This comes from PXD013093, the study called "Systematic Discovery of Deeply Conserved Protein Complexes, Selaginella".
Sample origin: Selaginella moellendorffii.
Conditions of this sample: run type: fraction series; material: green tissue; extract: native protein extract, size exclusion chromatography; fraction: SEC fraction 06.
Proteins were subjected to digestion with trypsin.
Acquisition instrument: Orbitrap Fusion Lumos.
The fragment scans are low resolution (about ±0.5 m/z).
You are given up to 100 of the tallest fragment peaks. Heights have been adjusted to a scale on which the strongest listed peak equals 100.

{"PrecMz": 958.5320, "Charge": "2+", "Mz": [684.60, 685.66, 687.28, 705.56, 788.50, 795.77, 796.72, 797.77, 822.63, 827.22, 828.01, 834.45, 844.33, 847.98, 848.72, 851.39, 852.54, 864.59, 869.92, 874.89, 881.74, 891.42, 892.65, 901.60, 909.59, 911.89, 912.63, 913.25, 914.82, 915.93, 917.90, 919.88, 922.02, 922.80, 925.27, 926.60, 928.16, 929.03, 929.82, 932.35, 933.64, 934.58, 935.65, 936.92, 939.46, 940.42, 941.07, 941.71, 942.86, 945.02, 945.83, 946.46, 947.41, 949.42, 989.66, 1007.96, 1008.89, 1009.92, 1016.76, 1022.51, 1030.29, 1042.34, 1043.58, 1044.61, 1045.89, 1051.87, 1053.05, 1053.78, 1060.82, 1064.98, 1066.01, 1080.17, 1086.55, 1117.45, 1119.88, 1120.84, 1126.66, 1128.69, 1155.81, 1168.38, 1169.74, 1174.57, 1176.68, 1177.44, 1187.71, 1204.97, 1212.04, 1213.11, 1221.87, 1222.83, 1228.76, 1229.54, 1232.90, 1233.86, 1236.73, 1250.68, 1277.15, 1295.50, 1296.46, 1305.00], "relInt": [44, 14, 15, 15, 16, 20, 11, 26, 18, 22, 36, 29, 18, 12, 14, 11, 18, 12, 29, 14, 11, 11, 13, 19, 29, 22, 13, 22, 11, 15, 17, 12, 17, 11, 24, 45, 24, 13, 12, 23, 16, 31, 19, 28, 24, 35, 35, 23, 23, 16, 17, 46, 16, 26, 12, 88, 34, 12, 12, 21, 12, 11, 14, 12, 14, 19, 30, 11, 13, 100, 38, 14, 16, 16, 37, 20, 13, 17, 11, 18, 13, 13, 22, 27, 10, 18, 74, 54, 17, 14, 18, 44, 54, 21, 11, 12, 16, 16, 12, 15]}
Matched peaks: 1064.98 y(10); 1007.96 y(9); 1212.04 y(11); 1232.90 b(11); 1213.11 y(11) isotope; 684.60 y(6); 1066.01 y(10) isotope; 1119.88 b(10); 1008.89 y(9) isotope; 797.77 y(7); 1233.86 b(11) isotope; 1120.84 b(10) isotope; 852.54 b(7); 705.56 b(6); 685.66 y(6) isotope
ID: VM(ox)SEEIFGPILPIISVR (prob. 90%)
Elemental formula: C88H146N20O25S; Monoisotopic mass: 1915.0489 Da; Mass error: +0.3 ppm; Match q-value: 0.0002; Measured neutral mass: 1915.049 Da; Residues the ladder does not order: V1-I6, P9-I10, P12-R17